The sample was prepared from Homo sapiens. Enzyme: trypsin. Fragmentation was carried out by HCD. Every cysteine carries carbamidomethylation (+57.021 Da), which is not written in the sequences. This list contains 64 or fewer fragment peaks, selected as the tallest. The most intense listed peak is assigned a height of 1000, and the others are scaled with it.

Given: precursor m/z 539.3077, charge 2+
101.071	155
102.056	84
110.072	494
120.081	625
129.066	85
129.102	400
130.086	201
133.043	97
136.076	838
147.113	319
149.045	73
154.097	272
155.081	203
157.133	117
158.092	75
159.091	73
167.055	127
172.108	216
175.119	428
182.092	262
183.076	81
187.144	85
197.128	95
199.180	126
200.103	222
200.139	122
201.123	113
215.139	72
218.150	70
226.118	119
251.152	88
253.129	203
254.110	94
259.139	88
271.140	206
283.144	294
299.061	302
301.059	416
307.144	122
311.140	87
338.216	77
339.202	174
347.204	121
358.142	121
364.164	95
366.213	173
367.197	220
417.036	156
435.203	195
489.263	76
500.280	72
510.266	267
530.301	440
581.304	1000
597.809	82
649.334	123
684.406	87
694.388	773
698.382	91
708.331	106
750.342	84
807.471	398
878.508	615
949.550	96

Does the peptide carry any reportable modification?
No, none.

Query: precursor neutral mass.
1076.601 Da, calculated as (m/z − 1.00728) × 2.

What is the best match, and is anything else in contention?
QAALIAYATR
Assignment confidence: near certain, 99%

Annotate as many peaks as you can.
101.071 -> a1 | 136.076 -> Imm-Y | 158.092 -> y1-NH3 | 172.108 -> a2 | 175.119 -> y1 | 182.092 -> b2-H2O | 183.076 -> b2-NH3 | 200.103 -> b2 | 253.129 -> b3-H2O | 254.110 -> b3-NH3 | 259.139 -> y2-NH3 | 271.140 -> b3 | 347.204 -> y3 | 366.213 -> b4-H2O | 367.197 -> b4-NH3 | 510.266 -> y4 | 530.301 -> p-H2O++ | 581.304 -> y5 | 694.388 -> y6 | 807.471 -> y7 | 878.508 -> y8 | 949.550 -> y9

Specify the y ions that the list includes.
y1, y3, y4, y5, y6, y7, y8 and y9.

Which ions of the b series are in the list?
b2 and b3.

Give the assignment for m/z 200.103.
The identity of the m/z 200.103 peak is b2: the first 2 residues (QA), charge 1+.

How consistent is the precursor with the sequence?
Theoretical m/z = 539.3062, thus error = +2.8 ppm.